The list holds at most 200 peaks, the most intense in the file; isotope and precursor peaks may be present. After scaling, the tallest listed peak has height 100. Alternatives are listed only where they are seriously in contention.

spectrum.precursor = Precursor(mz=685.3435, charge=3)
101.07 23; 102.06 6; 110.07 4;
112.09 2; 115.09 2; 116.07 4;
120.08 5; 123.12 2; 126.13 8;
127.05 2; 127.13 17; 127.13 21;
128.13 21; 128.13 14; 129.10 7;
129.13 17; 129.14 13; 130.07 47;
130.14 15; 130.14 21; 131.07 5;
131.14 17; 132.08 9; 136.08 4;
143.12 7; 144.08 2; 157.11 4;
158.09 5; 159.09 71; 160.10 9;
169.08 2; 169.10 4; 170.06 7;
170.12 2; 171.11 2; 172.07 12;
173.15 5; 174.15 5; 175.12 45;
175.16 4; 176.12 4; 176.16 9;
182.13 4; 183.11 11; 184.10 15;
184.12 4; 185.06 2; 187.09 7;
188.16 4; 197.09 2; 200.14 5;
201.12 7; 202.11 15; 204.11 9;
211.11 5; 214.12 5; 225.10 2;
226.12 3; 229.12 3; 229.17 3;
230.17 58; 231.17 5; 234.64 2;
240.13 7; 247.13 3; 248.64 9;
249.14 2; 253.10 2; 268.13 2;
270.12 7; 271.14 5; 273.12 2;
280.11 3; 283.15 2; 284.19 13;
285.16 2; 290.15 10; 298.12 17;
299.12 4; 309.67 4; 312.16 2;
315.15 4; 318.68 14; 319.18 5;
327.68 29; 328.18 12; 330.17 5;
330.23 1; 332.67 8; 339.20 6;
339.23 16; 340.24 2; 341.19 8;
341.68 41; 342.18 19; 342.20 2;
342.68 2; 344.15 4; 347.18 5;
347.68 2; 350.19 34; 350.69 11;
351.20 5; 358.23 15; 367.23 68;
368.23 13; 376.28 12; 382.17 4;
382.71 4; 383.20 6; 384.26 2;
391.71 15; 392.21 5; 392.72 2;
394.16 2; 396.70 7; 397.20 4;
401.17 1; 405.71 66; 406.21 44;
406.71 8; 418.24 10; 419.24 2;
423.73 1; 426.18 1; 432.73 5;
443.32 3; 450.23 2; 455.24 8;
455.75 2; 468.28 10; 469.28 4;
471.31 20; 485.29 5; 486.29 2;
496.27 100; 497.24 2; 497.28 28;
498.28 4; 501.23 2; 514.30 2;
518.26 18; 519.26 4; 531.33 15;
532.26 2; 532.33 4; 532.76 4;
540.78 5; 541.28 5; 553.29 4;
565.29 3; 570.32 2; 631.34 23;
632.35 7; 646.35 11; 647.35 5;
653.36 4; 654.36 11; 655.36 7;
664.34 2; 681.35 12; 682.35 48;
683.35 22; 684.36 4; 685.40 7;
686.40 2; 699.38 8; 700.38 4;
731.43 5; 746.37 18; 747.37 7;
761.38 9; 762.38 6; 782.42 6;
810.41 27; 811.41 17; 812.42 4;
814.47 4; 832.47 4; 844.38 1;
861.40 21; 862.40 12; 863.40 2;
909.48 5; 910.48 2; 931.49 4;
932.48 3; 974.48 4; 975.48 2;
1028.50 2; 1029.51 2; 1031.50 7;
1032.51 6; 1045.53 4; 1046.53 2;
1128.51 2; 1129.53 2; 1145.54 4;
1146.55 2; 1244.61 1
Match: (+229.16)-HEWQVNGLDDIK(+100.02)DR
Probability correct: 85%
Alternatives: something unlisted - 15%
PTMs: a TMT 6/10/11-plex tag on the N-terminus and succinylation on K12
Elemental formula: C86[13C]4H137N24[15N]O30
Monoisotopic mass: 2053.0068 Da
Matched intensity: 65%
Taxon: Mus musculus
Observed mass: 2053.009 Da
Residues whose order the peaks leave open: none
Explained peaks:
m/z 101.07: immonium Q
m/z 102.06: immonium E
m/z 110.07: immonium H
m/z 112.09: immonium R-NH3
m/z 126.13: reporter ion
m/z 127.13: reporter ion
m/z 127.13: reporter ion
m/z 128.13: reporter ion
m/z 128.13: reporter ion
m/z 129.13: reporter ion
m/z 129.14: reporter ion
m/z 130.14: reporter ion
m/z 130.14: reporter ion
m/z 131.14: reporter ion
m/z 143.12: internal-GL-CO
m/z 144.08: internal-NG-CO
m/z 157.11: y1-H2O
m/z 158.09: y1-NH3
m/z 159.09: immonium W
m/z 160.10: immonium W M+1
m/z 171.11: internal-GL
m/z 172.07: internal-NG
m/z 175.12: y1
m/z 176.12: y1 M+1
m/z 201.12: internal-LD-CO
m/z 214.12: internal-VN
m/z 229.12: internal-LD
m/z 230.17: tag ion
m/z 231.17: tag ion M+1
m/z 248.64: b2^2
m/z 249.14: b2^2 M+1
m/z 271.14: internal-VNG
m/z 273.12: y2-NH3
m/z 285.16: internal-NGL
m/z 290.15: y2
m/z 315.15: internal-WQ
m/z 332.67: b3-H2O^2
m/z 339.23: a1
m/z 340.24: a1 M+1
m/z 341.68: b3^2
m/z 342.18: b3^2 M+1
m/z 342.20: internal-IK(+100.02)
m/z 342.68: b3^2 M+2
m/z 344.15: internal-K(+100.02)D
m/z 367.23: b1
m/z 368.23: b1 M+1
m/z 396.70: b4-H2O^2
m/z 401.17: internal-GLDD
m/z 405.71: b4^2
m/z 406.21: b4^2 M+1
m/z 406.71: b4^2 M+2
m/z 455.24: b5^2
m/z 455.75: b5^2 M+1
m/z 468.28: a2
m/z 469.28: a2 M+1
m/z 496.27: b2
m/z 497.28: b2 M+1
m/z 498.28: b2 M+2
m/z 501.23: y3-NH3
m/z 518.26: y3
m/z 519.26: y3 M+1
m/z 532.26: b7-NH3^2
m/z 540.78: b7^2
m/z 541.28: b7^2 M+1
m/z 631.34: y4
m/z 632.35: y4 M+1
m/z 654.36: a3
m/z 655.36: a3 M+1
m/z 664.34: b3-H2O
m/z 682.35: b3
m/z 683.35: b3 M+1
m/z 684.36: b3 M+2
m/z 746.37: y5
m/z 747.37: y5 M+1
m/z 782.42: a4
m/z 810.41: b4
m/z 811.41: b4 M+1
m/z 812.42: b4 M+2
m/z 861.40: y6
m/z 862.40: y6 M+1
m/z 863.40: y6 M+2
m/z 909.48: b5
m/z 910.48: b5 M+1
m/z 974.48: y7
m/z 975.48: y7 M+1
m/z 1031.50: y8
m/z 1032.51: y8 M+1
m/z 1128.51: y9-NH3
m/z 1145.54: y9
m/z 1146.55: y9 M+1
m/z 1244.61: y10

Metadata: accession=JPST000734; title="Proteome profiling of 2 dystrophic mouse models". The biological material was derived from Mus musculus. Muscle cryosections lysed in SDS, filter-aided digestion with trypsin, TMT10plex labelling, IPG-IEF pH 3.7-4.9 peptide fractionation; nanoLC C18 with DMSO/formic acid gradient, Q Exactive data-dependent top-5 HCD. Recorded for this sample: strain: C57BL/6 background; material: tibialis anterior muscle; health: mixed: healthy and Duchenne muscular dystrophy models; time: 16 weeks of age; multiplexed genotypes: wild type, mdx, mdx52 (3 mice each); fraction: IEF fraction 25. Digestion was done with trypsin. Acquired on Q Exactive with HCD.